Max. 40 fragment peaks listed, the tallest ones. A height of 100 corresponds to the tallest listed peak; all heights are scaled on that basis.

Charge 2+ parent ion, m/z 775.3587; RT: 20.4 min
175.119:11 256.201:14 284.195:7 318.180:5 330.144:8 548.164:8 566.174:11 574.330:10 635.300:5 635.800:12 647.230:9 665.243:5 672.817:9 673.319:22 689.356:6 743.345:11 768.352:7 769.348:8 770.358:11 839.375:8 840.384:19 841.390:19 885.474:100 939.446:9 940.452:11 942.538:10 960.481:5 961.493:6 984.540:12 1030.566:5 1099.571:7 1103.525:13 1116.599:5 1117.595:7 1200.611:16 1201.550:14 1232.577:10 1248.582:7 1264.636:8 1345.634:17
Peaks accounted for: 175.12 (y1) | 574.33 (y6) | 689.36 (y7) | 885.47 (y9) | 984.54 (y10) | 1099.57 (y11) | 1200.61 (y12) | 566.17 (b5) | 665.24 (b6) | 548.16 (b5-H2O) | 647.23 (b6-H2O)
Match: DSM[Oxidation]TDVPVDTGVAAR
Confidence: 99%
Mods: oxidation on M3 | Chemical formula: C62H104N18O26S | Calculated monoisotopic mass: 1548.7090 Da | Error: -4.0 ppm | Share of listed intensity explained: 40% | Precursor neutral mass: 1548.703 Da | Order not shown by the fragments: D1-M3, P7-V8, T10-A14

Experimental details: Material from Homo sapiens was analysed. Recorded for this sample: run type: fraction series; strain: Jurkat; material: cell lysate; extract: ubiquitinated peptides (COFRADIC enrichment); method: Q Exactive. Fragmentation type: HCD.